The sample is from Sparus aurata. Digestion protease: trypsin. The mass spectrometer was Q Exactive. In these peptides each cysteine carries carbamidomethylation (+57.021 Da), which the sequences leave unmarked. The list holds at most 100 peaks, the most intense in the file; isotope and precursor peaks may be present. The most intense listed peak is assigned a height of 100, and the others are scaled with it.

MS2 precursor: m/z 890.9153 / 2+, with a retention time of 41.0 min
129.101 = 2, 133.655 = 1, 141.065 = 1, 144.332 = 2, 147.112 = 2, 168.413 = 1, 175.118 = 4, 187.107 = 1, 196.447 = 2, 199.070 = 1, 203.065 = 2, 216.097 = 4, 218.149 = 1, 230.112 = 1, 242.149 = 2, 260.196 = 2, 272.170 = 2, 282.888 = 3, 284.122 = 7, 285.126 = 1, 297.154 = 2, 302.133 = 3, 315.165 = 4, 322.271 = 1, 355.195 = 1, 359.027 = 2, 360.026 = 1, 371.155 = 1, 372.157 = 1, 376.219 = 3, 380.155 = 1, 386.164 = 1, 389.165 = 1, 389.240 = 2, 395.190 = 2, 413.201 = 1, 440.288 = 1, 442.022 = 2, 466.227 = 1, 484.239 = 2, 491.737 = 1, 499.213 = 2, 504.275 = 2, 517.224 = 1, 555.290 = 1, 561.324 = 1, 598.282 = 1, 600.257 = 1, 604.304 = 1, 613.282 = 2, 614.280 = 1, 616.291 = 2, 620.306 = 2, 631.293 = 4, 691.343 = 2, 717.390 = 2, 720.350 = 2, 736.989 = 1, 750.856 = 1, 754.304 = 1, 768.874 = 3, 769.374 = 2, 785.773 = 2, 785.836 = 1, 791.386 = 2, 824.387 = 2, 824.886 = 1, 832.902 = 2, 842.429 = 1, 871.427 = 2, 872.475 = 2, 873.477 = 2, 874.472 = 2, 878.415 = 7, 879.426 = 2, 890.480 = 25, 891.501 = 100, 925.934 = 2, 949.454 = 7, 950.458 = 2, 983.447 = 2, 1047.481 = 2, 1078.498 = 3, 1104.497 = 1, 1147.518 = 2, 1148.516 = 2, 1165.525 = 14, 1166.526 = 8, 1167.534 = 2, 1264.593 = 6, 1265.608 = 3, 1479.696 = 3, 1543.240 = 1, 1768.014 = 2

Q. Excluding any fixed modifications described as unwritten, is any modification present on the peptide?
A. The answer is no.

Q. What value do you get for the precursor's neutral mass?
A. 1779.816 Da, i.e. (m/z − 1.00728) × 2.

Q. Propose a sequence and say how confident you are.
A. DSVSQVSEASASEGASAAK, 0.99

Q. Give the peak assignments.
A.
ion	m/z
y1-H2O	129.10
y1	147.11
int SV	187.11
b2	203.07
int SQ	216.10
y2	218.15
int ASA	230.11
b3-H2O	284.12
b3-H2O isotope	285.13
int VSQ-H2O	297.15
b3	302.13
int VSQ	315.17
b4-H2O	371.16
y4	376.22
b4	389.17
y11-H2O^2	466.23
b5-H2O	499.21
y6	504.28
b5	517.22
b6-H2O	598.28
b6	616.29
y8	720.35
y9	791.39
y18-H2O^2	824.39
y18-H2O^2 isotope	824.89
y10	878.42
y10 isotope	879.43
y11	949.45
y11 isotope	950.46
y12	1078.50
y13-H2O	1147.52
y13-H2O isotope	1148.52
y13	1165.53
y13 isotope	1166.53
y13 2nd isotope	1167.53
y14	1264.59
y16	1479.70

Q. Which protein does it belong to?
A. Large ribosomal subunit protein bL9m (mrpl9, A0A671W1T4), residues 443 to 461.

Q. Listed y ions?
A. y1, y2, y4, y6, y8, y9, y10, y11, y12, y13, y14 and y16.

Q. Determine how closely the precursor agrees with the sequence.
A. +2.1 ppm, based on a calculated m/z of 890.9134.

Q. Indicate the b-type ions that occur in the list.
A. b2, b3, b4, b5 and b6.